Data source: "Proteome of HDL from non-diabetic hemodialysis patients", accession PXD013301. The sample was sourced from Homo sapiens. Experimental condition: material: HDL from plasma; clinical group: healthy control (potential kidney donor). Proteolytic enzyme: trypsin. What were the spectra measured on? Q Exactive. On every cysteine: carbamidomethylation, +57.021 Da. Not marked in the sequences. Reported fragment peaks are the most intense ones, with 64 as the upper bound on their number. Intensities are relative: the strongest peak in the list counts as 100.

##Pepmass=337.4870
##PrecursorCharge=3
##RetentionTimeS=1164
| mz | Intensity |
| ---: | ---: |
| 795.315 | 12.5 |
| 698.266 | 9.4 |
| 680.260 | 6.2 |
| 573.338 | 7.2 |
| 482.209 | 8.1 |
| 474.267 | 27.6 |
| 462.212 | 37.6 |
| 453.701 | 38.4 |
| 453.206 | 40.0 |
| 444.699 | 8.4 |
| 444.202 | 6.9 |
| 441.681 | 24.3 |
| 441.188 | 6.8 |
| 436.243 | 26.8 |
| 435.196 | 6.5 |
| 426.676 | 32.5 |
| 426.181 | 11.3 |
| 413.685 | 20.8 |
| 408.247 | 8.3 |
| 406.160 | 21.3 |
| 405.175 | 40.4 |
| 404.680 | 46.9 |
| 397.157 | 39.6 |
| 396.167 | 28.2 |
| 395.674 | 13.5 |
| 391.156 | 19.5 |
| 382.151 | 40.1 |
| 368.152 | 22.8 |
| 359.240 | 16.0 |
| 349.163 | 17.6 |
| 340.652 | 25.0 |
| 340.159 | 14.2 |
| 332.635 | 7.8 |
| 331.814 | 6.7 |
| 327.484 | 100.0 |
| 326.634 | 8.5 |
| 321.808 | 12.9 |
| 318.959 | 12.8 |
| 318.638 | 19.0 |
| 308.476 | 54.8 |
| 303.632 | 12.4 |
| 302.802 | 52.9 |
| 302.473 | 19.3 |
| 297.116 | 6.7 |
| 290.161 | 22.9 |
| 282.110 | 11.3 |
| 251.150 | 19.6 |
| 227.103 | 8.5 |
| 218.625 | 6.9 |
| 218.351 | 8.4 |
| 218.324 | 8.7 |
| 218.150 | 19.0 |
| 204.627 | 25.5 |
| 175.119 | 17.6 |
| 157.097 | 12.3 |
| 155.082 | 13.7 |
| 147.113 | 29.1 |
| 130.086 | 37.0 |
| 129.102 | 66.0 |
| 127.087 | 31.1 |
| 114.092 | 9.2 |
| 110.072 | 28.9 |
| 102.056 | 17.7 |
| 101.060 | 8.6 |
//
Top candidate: SENKM[+15.9949]EEK
ID confidence: outside chance, 15%
Not ruled out: KEM[+15.9949]ADSGT[+27.9949]K [outside chance, 5%]; KEM[+15.9949]ADS[+27.9949]GTK [outside chance, 5%]; anything else [favoured, 75%]
Neutral mass: 1009.439 Da
Peak annotations, taking the likeliest candidate: [(147.113, "y1"), (462.212, "y7^2+"), (308.476, "y7^3+"), (303.632, "b5^2+"), (368.152, "b6^2+"), (129.102, "y1-H2O"), (130.086, "y1-NH3"), (453.206, "y7-H2O^2+"), (453.701, "y7-NH3^2+"), (331.814, "precursor-NH3^3+"), (102.056, "imm E")]